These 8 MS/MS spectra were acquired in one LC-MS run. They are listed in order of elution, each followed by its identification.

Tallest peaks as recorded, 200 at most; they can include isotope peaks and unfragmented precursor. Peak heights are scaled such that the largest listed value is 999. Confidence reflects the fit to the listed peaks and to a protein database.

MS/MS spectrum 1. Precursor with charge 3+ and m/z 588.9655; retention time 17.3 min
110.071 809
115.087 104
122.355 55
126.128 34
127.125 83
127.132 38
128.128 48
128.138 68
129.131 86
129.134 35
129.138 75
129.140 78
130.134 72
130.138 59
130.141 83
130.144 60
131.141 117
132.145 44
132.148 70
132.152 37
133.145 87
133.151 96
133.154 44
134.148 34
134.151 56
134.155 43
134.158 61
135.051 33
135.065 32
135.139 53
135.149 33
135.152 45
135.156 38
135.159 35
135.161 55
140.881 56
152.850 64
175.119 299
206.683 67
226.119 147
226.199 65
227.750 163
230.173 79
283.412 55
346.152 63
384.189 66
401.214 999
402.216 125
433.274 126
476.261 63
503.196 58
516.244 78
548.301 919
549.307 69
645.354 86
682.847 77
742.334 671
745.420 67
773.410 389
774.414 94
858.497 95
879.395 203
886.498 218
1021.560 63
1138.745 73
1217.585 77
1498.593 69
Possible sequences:
1) (+304.21)-QDPQLHPEDPER: firm
Modifications: a TMTpro tag on the N-terminus | Elemental formula: C69[13C]7H118N20[15N]2O26 | Matched intensity: 87% | Bond coverage: 9 of 11 | Source protein: Large ribosomal subunit protein bL28m (MRPL28, Q13084) | Neutral mass: 1763.875 Da
Fragment matches: 110.071 = immonium H, 126.128 = reporter ion, 127.125 = reporter ion, 127.132 = reporter ion, 128.128 = reporter ion, 128.138 = reporter ion, 129.131 = reporter ion, 129.134 = reporter ion, 129.138 = reporter ion, 129.140 = reporter ion, 130.134 = reporter ion, 130.138 = reporter ion, 130.141 = reporter ion, 130.144 = reporter ion, 131.141 = reporter ion, 132.145 = reporter ion, 132.148 = reporter ion, 132.152 = reporter ion, 133.145 = reporter ion, 133.151 = reporter ion, 133.154 = reporter ion, 134.148 = reporter ion, 134.151 = reporter ion, 134.155 = reporter ion, 134.158 = reporter ion, 135.149 = reporter ion, 135.152 = reporter ion, 135.156 = reporter ion, 135.159 = reporter ion, 135.161 = reporter ion, 175.119 = y1, 226.119 = internal-PQ, 384.189 = y3-17, 401.214 = y3, 402.216 = y3 M+1, 433.274 = b1, 476.261 = internal-PQLH, 516.244 = y4, 548.301 = b2, 549.307 = b2 M+1, 645.354 = b3, 682.847 = b9^2, 742.334 = y6, 745.420 = a4, 773.410 = b4, 774.414 = b4 M+1, 858.497 = a5, 879.395 = y7, 886.498 = b5, 1217.585 = y10

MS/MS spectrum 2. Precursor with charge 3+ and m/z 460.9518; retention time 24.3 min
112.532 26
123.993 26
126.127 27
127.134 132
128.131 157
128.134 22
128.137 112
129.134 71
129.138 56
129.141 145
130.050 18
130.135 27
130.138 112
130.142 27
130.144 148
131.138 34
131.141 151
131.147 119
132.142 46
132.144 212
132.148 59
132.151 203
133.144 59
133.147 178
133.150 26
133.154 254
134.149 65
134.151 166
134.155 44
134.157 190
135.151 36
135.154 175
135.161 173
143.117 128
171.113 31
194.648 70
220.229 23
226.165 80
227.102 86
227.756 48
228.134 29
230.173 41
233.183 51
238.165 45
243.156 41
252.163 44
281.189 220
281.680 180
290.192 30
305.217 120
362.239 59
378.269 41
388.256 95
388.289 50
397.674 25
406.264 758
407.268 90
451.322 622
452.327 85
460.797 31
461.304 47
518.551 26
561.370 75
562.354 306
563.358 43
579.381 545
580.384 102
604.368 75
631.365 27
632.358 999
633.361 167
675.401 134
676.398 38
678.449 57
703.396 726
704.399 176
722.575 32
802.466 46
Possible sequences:
1) (+304.21)-TPEAVQK(+304.21): good
Modifications: a TMTpro tag on the N-terminus and a TMTpro tag on K7 | Elemental formula: C49[13C]14H107N11[15N]4O18 | Matched intensity: 90% | Bond coverage: 5 of 6 | Source protein: Fatty acid synthase (FASN, P49327) | Neutral mass: 1379.834 Da
Fragment matches: 126.127 = reporter ion, 127.134 = reporter ion, 128.131 = reporter ion, 128.134 = reporter ion, 128.137 = reporter ion, 129.134 = reporter ion, 129.138 = reporter ion, 129.141 = reporter ion, 130.135 = reporter ion, 130.138 = reporter ion, 130.142 = reporter ion, 130.144 = reporter ion, 131.138 = reporter ion, 131.141 = reporter ion, 131.147 = reporter ion, 132.142 = reporter ion, 132.144 = reporter ion, 132.148 = reporter ion, 132.151 = reporter ion, 133.144 = reporter ion, 133.147 = reporter ion, 133.150 = reporter ion, 133.154 = reporter ion, 134.149 = reporter ion, 134.151 = reporter ion, 134.155 = reporter ion, 134.157 = reporter ion, 135.151 = reporter ion, 135.154 = reporter ion, 135.161 = reporter ion, 143.117 = internal-AV-28, 171.113 = internal-AV, 226.165 = y1^2, 227.102 = internal-PE, 228.134 = internal-VQ, 281.680 = y2-17^2, 290.192 = y2^2, 305.217 = tag ion, 378.269 = a1, 406.264 = b1, 407.268 = b1 M+1, 451.322 = y1, 452.327 = y1 M+1, 561.370 = y2-18, 562.354 = y2-17, 563.358 = y2-17 M+1, 579.381 = y2, 580.384 = y2 M+1, 604.368 = a3, 632.358 = b3, 633.361 = b3 M+1, 675.401 = a4, 676.398 = a4 M+1, 678.449 = y3, 703.396 = b4, 704.399 = b4 M+1, 802.466 = b5

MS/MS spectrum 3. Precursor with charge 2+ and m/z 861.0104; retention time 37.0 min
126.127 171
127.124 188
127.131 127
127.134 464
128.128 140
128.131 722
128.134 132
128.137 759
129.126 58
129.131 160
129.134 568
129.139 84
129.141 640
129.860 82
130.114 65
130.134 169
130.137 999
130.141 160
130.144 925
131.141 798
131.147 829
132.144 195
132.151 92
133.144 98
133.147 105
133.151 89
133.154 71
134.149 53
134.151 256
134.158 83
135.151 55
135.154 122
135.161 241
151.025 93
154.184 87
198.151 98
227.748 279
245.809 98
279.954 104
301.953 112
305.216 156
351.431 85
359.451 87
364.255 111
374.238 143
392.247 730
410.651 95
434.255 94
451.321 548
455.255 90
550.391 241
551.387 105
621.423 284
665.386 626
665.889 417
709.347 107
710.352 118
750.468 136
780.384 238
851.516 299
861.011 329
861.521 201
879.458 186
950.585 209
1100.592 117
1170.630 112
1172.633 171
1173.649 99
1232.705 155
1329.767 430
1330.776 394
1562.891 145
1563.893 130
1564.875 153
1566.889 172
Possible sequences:
1) (+304.21)-SPPGQVTEAVK(+304.21): firm
Modifications: a TMTpro tag on the N-terminus and a TMTpro tag on K11 | Elemental formula: C64[13C]14H131N15[15N]4O23 | Matched intensity: 81% | Bond coverage: 8 of 10 | Source protein: Aldo-keto reductase family 1 member B1 (AKR1B1, P15121) | Neutral mass: 1720.006 Da
Fragment matches: 126.127 = reporter ion, 127.124 = reporter ion, 127.131 = reporter ion, 127.134 = reporter ion, 128.128 = reporter ion, 128.131 = reporter ion, 128.134 = reporter ion, 128.137 = reporter ion, 129.126 = reporter ion, 129.131 = reporter ion, 129.134 = reporter ion, 129.139 = reporter ion, 129.141 = reporter ion, 130.134 = reporter ion, 130.137 = reporter ion, 130.141 = reporter ion, 130.144 = reporter ion, 131.141 = reporter ion, 131.147 = reporter ion, 132.144 = reporter ion, 132.151 = reporter ion, 133.144 = reporter ion, 133.147 = reporter ion, 133.151 = reporter ion, 133.154 = reporter ion, 134.149 = reporter ion, 134.151 = reporter ion, 134.158 = reporter ion, 135.151 = reporter ion, 135.154 = reporter ion, 135.161 = reporter ion, 305.216 = tag ion, 364.255 = a1, 392.247 = b1, 451.321 = y1, 550.391 = y2, 621.423 = y3, 665.386 = y10^2, 665.889 = y10^2 M+1, 750.468 = y4, 851.516 = y5, 861.011 = parent^2, 950.585 = y6, 1100.592 = b8, 1232.705 = y9, 1329.767 = y10, 1330.776 = y10 M+1

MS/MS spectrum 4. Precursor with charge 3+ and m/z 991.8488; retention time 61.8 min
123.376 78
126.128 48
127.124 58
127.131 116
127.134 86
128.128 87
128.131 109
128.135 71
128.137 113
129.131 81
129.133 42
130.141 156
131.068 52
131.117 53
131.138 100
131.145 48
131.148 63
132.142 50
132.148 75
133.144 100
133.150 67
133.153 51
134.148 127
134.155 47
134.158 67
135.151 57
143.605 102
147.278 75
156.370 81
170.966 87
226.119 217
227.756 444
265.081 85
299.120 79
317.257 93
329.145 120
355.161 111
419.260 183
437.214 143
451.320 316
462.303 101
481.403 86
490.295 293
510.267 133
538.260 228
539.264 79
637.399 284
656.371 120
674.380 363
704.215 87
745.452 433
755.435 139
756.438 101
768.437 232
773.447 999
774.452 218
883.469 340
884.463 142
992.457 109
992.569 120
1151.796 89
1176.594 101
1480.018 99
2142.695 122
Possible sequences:
1) (+304.21)-NAPSVPPQNTPQEAQQVDMWK(+304.21): good
Modifications: a TMTpro tag on the N-terminus and a TMTpro tag on K21 | Elemental formula: C118[13C]14H207N31[15N]4O40S | Matched intensity: 75% | Bond coverage: 8 of 20 | Source protein: Cleavage stimulation factor subunit 3 (CSTF3, Q12996) | Neutral mass: 2972.525 Da
Fragment matches: 126.128 = reporter ion, 127.124 = reporter ion, 127.131 = reporter ion, 127.134 = reporter ion, 128.128 = reporter ion, 128.131 = reporter ion, 128.135 = reporter ion, 128.137 = reporter ion, 129.131 = reporter ion, 129.133 = reporter ion, 130.141 = reporter ion, 131.138 = reporter ion, 131.145 = reporter ion, 131.148 = reporter ion, 132.142 = reporter ion, 132.148 = reporter ion, 133.144 = reporter ion, 133.150 = reporter ion, 133.153 = reporter ion, 134.148 = reporter ion, 134.155 = reporter ion, 134.158 = reporter ion, 135.151 = reporter ion, 226.119 = internal-PQ, 329.145 = internal-QEA, 355.161 = internal-PQE, 419.260 = b1, 437.214 = internal-PPQN, 451.320 = y1, 462.303 = a2, 490.295 = b2, 538.260 = internal-PPQNT, 539.264 = internal-PPQNT M+1, 637.399 = y2, 656.371 = b4-18, 674.380 = b4, 745.452 = a5, 755.435 = b5-18, 756.438 = b5-18 M+1, 768.437 = y3, 773.447 = b5, 774.452 = b5 M+1, 883.469 = y4

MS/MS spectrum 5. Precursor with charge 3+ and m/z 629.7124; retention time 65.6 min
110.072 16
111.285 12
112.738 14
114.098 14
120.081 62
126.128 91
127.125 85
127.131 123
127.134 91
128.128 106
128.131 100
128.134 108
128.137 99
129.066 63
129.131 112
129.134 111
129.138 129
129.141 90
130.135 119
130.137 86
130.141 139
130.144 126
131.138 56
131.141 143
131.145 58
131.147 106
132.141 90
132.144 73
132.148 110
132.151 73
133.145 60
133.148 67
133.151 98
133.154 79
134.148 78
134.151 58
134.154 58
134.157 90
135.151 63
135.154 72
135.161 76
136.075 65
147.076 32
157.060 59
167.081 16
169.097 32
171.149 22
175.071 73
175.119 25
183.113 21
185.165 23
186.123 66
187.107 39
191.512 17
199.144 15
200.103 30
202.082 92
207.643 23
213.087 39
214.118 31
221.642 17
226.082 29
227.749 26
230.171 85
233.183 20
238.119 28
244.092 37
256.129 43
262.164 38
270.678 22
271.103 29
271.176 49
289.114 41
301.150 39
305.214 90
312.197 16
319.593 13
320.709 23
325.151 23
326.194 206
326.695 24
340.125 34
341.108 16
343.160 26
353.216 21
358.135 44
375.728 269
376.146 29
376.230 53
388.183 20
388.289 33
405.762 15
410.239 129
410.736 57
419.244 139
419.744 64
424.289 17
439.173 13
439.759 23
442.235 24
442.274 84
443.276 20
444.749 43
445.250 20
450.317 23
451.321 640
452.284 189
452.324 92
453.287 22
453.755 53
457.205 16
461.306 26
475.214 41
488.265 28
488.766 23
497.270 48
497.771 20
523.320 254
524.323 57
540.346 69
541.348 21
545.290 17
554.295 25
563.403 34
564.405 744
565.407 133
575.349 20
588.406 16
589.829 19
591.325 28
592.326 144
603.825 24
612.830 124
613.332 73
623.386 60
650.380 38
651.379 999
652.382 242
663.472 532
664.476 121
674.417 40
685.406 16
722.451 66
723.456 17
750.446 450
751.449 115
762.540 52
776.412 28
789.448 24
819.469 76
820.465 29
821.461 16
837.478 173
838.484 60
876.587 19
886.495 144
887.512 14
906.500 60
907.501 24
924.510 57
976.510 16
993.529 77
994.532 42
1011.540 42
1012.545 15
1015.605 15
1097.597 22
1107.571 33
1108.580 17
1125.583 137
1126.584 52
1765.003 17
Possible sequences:
1) (+304.21)-FAQVSSSNVVLK(+304.21): firm
Modifications: a TMTpro tag on the N-terminus and a TMTpro tag on K12 | Elemental formula: C73[13C]14H145N17[15N]4O24 | Matched intensity: 74% | Bond coverage: 11 of 11 | Source protein: Uncharacterized protein C1orf198 (C1orf198, Q9H425) | Neutral mass: 1886.115 Da
Fragment matches: 120.081 = immonium F, 126.128 = reporter ion, 127.125 = reporter ion, 127.131 = reporter ion, 127.134 = reporter ion, 128.128 = reporter ion, 128.131 = reporter ion, 128.134 = reporter ion, 128.137 = reporter ion, 129.131 = reporter ion, 129.134 = reporter ion, 129.138 = reporter ion, 129.141 = reporter ion, 130.135 = reporter ion, 130.137 = reporter ion, 130.141 = reporter ion, 130.144 = reporter ion, 131.138 = reporter ion, 131.141 = reporter ion, 131.145 = reporter ion, 131.147 = reporter ion, 132.141 = reporter ion, 132.144 = reporter ion, 132.148 = reporter ion, 132.151 = reporter ion, 133.145 = reporter ion, 133.148 = reporter ion, 133.151 = reporter ion, 133.154 = reporter ion, 134.148 = reporter ion, 134.151 = reporter ion, 134.154 = reporter ion, 134.157 = reporter ion, 135.151 = reporter ion, 135.154 = reporter ion, 135.161 = reporter ion, 147.076 = internal-SS-28, 157.060 = internal-SS-18, 169.097 = internal-VS-18, 171.149 = internal-VV-28, 175.071 = internal-SS, 186.123 = internal-NV-28, 187.107 = internal-VS, 199.144 = internal-VV, 200.103 = internal-AQ, 202.082 = internal-SN, 214.118 = internal-NV, 271.103 = internal-SSN-18, 289.114 = internal-SSN, 301.150 = internal-SNV, 305.214 = tag ion, 376.146 = internal-SSSN, 388.183 = internal-SSNV, 424.289 = a1, 451.321 = y1, 452.284 = b1, 452.324 = y1 M+1, 453.287 = b1 M+1, 523.320 = b2, 524.323 = b2 M+1, 564.405 = y2, 565.407 = y2 M+1, 623.386 = a3, 651.379 = b3, 652.382 = b3 M+1, 663.472 = y3, 664.476 = y3 M+1, 722.451 = a4, 723.456 = a4 M+1, 750.446 = b4, 751.449 = b4 M+1, 762.540 = y4, 819.469 = b5-18, 837.478 = b5, 838.484 = b5 M+1, 876.587 = y5, 906.500 = b6-18, 907.501 = b6-18 M+1, 924.510 = b6, 993.529 = b7-18, 994.532 = b7-18 M+1, 1011.540 = b7, 1012.545 = b7 M+1, 1097.597 = a8, 1107.571 = b8-18, 1108.580 = b8-18 M+1, 1125.583 = b8, 1126.584 = b8 M+1

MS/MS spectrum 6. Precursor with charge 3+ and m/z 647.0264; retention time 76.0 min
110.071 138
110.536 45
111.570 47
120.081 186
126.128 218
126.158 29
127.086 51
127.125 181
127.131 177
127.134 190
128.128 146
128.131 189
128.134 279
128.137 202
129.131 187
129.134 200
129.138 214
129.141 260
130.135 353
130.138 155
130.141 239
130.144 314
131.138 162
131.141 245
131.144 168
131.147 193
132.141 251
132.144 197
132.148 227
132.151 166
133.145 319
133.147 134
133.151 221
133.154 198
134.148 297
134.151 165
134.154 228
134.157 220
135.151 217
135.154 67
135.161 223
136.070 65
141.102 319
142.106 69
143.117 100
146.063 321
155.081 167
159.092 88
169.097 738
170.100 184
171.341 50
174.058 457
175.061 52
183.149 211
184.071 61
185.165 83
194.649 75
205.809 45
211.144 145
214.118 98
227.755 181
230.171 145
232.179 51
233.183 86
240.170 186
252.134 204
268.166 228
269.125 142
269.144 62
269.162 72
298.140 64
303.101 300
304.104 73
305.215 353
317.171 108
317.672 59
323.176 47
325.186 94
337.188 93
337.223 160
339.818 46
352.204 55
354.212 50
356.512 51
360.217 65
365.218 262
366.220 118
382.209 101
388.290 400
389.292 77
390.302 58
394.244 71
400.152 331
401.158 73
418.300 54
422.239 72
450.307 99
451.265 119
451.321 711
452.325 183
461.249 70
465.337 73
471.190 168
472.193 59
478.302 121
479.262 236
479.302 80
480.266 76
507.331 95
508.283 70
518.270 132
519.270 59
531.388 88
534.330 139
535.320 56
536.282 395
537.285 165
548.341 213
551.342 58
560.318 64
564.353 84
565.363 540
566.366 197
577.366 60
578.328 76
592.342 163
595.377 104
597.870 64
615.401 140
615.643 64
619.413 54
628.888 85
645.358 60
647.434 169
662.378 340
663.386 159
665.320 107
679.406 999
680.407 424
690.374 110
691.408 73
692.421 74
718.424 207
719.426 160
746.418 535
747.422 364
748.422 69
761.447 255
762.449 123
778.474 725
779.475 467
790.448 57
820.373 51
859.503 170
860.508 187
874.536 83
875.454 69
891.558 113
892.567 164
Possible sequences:
1) (+42.01)-MEPAVGGPGPLIVNNK(+304.21): firm
Modifications: acetylation on the N-terminus and a TMTpro tag on K16 | Elemental formula: C80[13C]7H144N20[15N]2O25S | Matched intensity: 62% | Bond coverage: 9 of 15 | Source protein: Striatin-interacting protein 1 (STRIP1, Q5VSL9) | Neutral mass: 1938.057 Da
Fragment matches: 126.128 = reporter ion, 127.125 = reporter ion, 127.131 = reporter ion, 127.134 = reporter ion, 128.128 = reporter ion, 128.131 = reporter ion, 128.134 = reporter ion, 128.137 = reporter ion, 129.131 = reporter ion, 129.134 = reporter ion, 129.138 = reporter ion, 129.141 = reporter ion, 130.135 = reporter ion, 130.138 = reporter ion, 130.141 = reporter ion, 130.144 = reporter ion, 131.138 = reporter ion, 131.141 = reporter ion, 131.144 = reporter ion, 131.147 = reporter ion, 132.141 = reporter ion, 132.144 = reporter ion, 132.148 = reporter ion, 132.151 = reporter ion, 133.145 = reporter ion, 133.147 = reporter ion, 133.151 = reporter ion, 133.154 = reporter ion, 134.148 = reporter ion, 134.151 = reporter ion, 134.154 = reporter ion, 134.157 = reporter ion, 135.151 = reporter ion, 135.154 = reporter ion, 135.161 = reporter ion, 146.063 = a1, 174.058 = b1, 175.061 = b1 M+1, 214.118 = internal-VGG, 252.134 = internal-PGP, 268.166 = internal-PAV, 269.125 = internal-GGPG, 298.140 = internal-EPA, 303.101 = b2, 304.104 = b2 M+1, 305.215 = tag ion, 325.186 = internal-PAVG, 365.218 = internal-PGPL, 366.220 = internal-PGPL M+1, 382.209 = internal-PAVGG, 400.152 = b3, 401.158 = b3 M+1, 451.321 = y1, 452.325 = y1 M+1, 471.190 = b4, 472.193 = b4 M+1, 478.302 = internal-PGPLI, 479.262 = internal-PAVGGP, 479.302 = internal-PGPLI M+1, 480.266 = internal-PAVGGP M+1, 548.341 = y2-17, 565.363 = y2, 566.366 = y2 M+1, 577.366 = internal-PGPLIV, 662.378 = y3-17, 663.386 = y3-17 M+1, 679.406 = y3, 680.407 = y3 M+1, 761.447 = y4-17, 762.449 = y4-17 M+1, 778.474 = y4, 779.475 = y4 M+1, 820.373 = b9-18, 874.536 = y5-17, 891.558 = y5

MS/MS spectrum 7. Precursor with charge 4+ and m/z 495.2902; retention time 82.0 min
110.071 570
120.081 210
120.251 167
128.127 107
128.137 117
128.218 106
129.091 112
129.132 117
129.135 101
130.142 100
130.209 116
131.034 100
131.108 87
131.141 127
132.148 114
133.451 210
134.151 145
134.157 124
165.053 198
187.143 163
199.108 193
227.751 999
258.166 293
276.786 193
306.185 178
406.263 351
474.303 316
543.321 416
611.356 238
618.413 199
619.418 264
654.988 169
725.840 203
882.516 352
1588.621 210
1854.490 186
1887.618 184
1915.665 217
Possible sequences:
1) (+304.21)-THLPTIESAIHSVLR: good
Modifications: a TMTpro tag on the N-terminus | Elemental formula: C82[13C]7H149N23[15N]2O25 | Matched intensity: 42% | Bond coverage: 5 of 14 | Source protein: Isoform 4 of Inhibitor of nuclear factor kappa-B kinase-interacting protein (IKBIP, Q70UQ0-4) | Neutral mass: 1977.132 Da
Fragment matches: 110.071 = immonium H, 128.127 = reporter ion, 128.137 = reporter ion, 129.132 = reporter ion, 129.135 = reporter ion, 130.142 = reporter ion, 131.141 = reporter ion, 132.148 = reporter ion, 134.151 = reporter ion, 134.157 = reporter ion, 306.185 = y5^2, 406.263 = b1, 474.303 = y4, 543.321 = b2, 611.356 = y5, 882.516 = y8

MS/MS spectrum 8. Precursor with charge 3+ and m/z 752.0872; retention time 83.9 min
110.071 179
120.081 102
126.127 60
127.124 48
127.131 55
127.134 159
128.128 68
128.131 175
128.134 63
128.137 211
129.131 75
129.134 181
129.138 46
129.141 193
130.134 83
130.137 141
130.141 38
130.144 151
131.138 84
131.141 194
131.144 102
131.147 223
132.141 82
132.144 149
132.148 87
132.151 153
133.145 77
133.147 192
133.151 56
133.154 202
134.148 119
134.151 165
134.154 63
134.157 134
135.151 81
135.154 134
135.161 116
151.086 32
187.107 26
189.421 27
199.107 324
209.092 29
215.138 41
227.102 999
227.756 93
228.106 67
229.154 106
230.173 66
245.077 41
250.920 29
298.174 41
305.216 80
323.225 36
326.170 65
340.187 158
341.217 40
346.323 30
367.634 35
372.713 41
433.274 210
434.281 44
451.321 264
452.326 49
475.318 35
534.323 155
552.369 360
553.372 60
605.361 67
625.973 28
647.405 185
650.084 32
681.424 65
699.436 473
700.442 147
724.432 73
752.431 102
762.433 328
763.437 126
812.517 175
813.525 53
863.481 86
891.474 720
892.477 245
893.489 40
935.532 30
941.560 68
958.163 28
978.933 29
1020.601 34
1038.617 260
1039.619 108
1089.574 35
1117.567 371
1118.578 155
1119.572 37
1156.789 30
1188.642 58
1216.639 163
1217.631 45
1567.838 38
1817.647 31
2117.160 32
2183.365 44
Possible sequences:
1) (+304.21)-QTLDEPEVPEIFTK(+304.21): firm
Modifications: a TMTpro tag on the N-terminus and a TMTpro tag on K14 | Elemental formula: C90[13C]14H166N18[15N]4O32 | Matched intensity: 89% | Bond coverage: 12 of 13 | Source protein: Zinc finger CCHC domain-containing protein 8 (ZCCHC8, Q6NZY4) | Neutral mass: 2253.240 Da
Fragment matches: 120.081 = immonium F, 126.127 = reporter ion, 127.124 = reporter ion, 127.131 = reporter ion, 127.134 = reporter ion, 128.128 = reporter ion, 128.131 = reporter ion, 128.134 = reporter ion, 128.137 = reporter ion, 129.131 = reporter ion, 129.134 = reporter ion, 129.138 = reporter ion, 129.141 = reporter ion, 130.134 = reporter ion, 130.137 = reporter ion, 130.141 = reporter ion, 130.144 = reporter ion, 131.138 = reporter ion, 131.141 = reporter ion, 131.144 = reporter ion, 131.147 = reporter ion, 132.141 = reporter ion, 132.144 = reporter ion, 132.148 = reporter ion, 132.151 = reporter ion, 133.145 = reporter ion, 133.147 = reporter ion, 133.151 = reporter ion, 133.154 = reporter ion, 134.148 = reporter ion, 134.151 = reporter ion, 134.154 = reporter ion, 134.157 = reporter ion, 135.151 = reporter ion, 135.154 = reporter ion, 135.161 = reporter ion, 199.107 = internal-EP-28, 209.092 = internal-EP-18, 215.138 = internal-TL, 227.102 = internal-EP, 228.106 = internal-EP M+1, 245.077 = internal-DE, 305.216 = tag ion, 326.170 = internal-PEV, 340.187 = internal-PEI, 341.217 = y3-18^2, 433.274 = b1, 434.281 = b1 M+1, 451.321 = y1, 452.326 = y1 M+1, 534.323 = b2, 552.369 = y2, 553.372 = y2 M+1, 647.405 = b3, 681.424 = y3-18, 699.436 = y3, 700.442 = y3 M+1, 762.433 = b4, 763.437 = b4 M+1, 812.517 = y4, 813.525 = y4 M+1, 863.481 = a5, 891.474 = b5, 892.477 = b5 M+1, 941.560 = y5, 1020.601 = y6-18, 1038.617 = y6, 1039.619 = y6 M+1, 1089.574 = a7, 1117.567 = b7, 1118.578 = b7 M+1, 1119.572 = b7 M+2, 1188.642 = a8, 1216.639 = b8

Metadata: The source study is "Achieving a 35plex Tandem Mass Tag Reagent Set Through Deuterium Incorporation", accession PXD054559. The sample was taken from Homo sapiens. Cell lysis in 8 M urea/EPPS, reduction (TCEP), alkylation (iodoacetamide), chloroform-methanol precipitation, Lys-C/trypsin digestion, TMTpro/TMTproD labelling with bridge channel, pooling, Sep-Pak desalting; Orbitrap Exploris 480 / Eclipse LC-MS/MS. Sample conditions: material: cells. Protease: trypsin. For these spectra the fragmentation method was HCD.